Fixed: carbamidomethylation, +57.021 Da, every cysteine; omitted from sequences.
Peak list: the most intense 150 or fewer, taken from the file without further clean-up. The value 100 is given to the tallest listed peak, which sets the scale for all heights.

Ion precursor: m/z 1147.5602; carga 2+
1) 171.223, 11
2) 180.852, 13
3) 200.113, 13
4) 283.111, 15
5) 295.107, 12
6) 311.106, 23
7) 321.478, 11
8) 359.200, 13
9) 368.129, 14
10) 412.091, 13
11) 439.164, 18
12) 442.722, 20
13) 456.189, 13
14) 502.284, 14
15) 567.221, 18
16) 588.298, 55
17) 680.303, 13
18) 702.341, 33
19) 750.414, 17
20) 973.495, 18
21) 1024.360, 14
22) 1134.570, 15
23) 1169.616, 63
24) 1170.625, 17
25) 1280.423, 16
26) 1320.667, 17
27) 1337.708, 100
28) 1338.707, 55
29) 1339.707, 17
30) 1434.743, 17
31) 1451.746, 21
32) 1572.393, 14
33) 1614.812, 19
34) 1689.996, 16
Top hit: M(ox)YGAQIYNPAPVSALNPTADGK
Probability: 99%
Could also be: none
Monoisotopic mass: 2293.1049 Da | Matched intensity: 68% | Cleavages seen: 11 of 21 | From protein: Dimethylglycine dehydrogenase, mitochondrial (dmgdh, A0A8C4DC00) | Protein's organism: Dicentrarchus labrax | Precursor neutral mass: 2293.106 Da
Assignments:
283.11	a2
311.11	b2
368.13	b3
439.16	b4
567.22	b5
588.30	y6
680.30	b6
702.34	y7
973.50	y10
1169.62	y12
1170.63	y12 13C
1320.67	y14-NH3
1337.71	y14
1338.71	y14 13C
1339.71	y14 13C2
1451.75	y15
1614.81	y16

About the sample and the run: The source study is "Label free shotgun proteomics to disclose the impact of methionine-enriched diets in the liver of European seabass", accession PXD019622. The origin of the sample is Dicentrarchus labrax. Conditions of this sample: material: liver; time: 85 days of feeding. enzyme=trypsin. MS used: Q Exactive.